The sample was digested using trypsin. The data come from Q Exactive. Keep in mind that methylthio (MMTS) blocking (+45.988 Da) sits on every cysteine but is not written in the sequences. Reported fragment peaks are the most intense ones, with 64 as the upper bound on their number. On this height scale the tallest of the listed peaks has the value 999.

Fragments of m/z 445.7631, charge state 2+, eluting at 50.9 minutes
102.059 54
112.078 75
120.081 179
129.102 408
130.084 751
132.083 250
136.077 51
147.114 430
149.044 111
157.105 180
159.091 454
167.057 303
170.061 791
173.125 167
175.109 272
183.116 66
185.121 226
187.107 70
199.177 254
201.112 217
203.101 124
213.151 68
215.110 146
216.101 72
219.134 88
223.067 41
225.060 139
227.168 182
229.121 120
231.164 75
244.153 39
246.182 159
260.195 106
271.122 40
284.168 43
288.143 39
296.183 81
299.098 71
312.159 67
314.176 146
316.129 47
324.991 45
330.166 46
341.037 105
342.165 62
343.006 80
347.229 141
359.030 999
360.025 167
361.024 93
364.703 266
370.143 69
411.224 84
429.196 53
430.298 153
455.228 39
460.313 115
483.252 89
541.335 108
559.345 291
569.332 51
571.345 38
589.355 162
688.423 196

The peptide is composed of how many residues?
It contains 8 residues.

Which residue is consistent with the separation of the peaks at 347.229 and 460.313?
gap=113.084; residue=leucine or isoleucine (L/I); residue mass=113.084

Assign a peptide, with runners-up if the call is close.
TTVEISIK (0.99)

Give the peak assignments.
129.102 is y1-H2O+, 130.084 is y1-NH3+, 147.114 is y1+, 175.109 is a2+, 203.101 is b2+, 260.195 is y2+, 330.166 is int TVE, 347.229 is y3+, 460.313 is y4+, 571.345 is y5-H2O+, 589.355 is y5+, 688.423 is y6+